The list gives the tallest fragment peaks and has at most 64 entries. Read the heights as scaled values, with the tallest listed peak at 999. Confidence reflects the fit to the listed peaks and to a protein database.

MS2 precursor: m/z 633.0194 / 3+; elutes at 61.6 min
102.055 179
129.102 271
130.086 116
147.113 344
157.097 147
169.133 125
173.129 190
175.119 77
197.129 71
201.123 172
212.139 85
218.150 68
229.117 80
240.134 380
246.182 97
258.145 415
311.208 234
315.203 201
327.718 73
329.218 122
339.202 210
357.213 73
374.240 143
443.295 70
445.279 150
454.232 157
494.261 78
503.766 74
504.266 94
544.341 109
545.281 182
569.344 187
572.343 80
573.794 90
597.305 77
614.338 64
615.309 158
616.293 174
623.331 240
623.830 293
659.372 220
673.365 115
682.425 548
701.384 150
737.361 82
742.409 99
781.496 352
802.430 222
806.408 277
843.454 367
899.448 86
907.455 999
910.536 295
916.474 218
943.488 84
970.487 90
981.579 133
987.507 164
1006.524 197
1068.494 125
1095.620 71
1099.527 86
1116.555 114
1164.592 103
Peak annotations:
* 147.113 = y1
* 218.150 = y2
* 315.203 = y3
* 443.295 = y4
* 572.343 = y5
* 701.384 = y6
* 802.430 = y7
* 916.474 = y8
* 987.507 = y9
* 494.261 = y9++
* 1116.555 = y10
* 569.344 = b5
* 682.425 = b6
* 781.496 = b7
* 910.536 = b8
* 981.579 = b9
* 1095.620 = b10
* 129.102 = y1-H2O
* 130.086 = y1-NH3
* 201.123 = y2-NH3
* 899.448 = y8-NH3
* 970.487 = y9-NH3
* 1099.527 = y10-NH3
* 102.055 = immonium E
Rank 1: ALRDIIVEANTEEKPAK (confident)
Chemical formula: C82H141N23O28
Precursor error: +2.5 ppm
Matched intensity: 38%
Bond coverage: 12 of 16
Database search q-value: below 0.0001
Measured neutral mass: 1896.036 Da
Likely also present: VGTVTM[Oxidation]DVAGAVK, 2+, precursor 632.33. Ions: b2 157.097, y2 246.182, b3 258.145, b4 357.213, y4 374.240, y5 445.279, y7 659.372, y8 806.408, y9 907.455, y10 1006.524, y12 1164.592

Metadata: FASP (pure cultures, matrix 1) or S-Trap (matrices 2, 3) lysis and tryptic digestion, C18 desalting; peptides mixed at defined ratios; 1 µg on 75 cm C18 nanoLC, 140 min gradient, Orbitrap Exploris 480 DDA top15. Proteins were proteolysed with trypsin. Peptides were fragmented with HCD and the spectra were recorded on Orbitrap Exploris 480.